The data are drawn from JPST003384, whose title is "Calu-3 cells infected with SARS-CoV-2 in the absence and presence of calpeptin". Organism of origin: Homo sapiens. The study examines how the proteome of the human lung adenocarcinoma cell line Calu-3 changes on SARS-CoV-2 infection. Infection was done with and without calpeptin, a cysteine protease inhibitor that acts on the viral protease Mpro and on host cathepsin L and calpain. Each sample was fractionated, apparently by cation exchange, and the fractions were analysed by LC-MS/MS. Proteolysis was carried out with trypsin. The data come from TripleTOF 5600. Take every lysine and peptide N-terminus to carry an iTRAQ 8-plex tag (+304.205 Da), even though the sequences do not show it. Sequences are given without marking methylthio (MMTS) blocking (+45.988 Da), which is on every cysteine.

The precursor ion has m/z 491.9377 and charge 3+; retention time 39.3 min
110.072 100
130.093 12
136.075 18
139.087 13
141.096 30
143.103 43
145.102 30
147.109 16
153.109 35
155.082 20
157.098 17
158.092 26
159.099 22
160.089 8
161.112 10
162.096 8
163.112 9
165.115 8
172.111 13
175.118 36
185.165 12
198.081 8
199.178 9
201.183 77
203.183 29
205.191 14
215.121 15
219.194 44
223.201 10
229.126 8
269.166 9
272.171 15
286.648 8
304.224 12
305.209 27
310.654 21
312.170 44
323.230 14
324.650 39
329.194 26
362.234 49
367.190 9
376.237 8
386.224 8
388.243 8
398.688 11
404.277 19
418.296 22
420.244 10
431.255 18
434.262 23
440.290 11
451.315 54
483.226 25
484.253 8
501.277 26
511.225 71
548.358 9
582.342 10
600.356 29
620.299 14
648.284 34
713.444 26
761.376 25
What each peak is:
y1 +R 175.118
y3 +PG 329.194
y5 +AT 501.277
y6 +V 600.356
y7 +L 713.444
b1 +G 362.234
b2 +C 511.225
b3 +H 648.284
b3++ 324.650
b4 +L 761.376
y1-NH3 158.092
y3-NH3 312.170
y5-NH3 484.253
y6-H2O 582.342
a3 620.299
immonium H 110.072
Best candidate: GCHLLVATPGR
Conf.: firm
Modifications: only the fixed ones
Chemical formula: C56[13C]7H108N19[15N]O16S2
Theoretical neutral mass: 1472.7899 Da
Precursor error: +0.9 ppm
Backbone bonds with an ion: 8 of 10
Neutral mass: 1472.791 Da
Residues the ladder does not order: A7-T8, P9-G10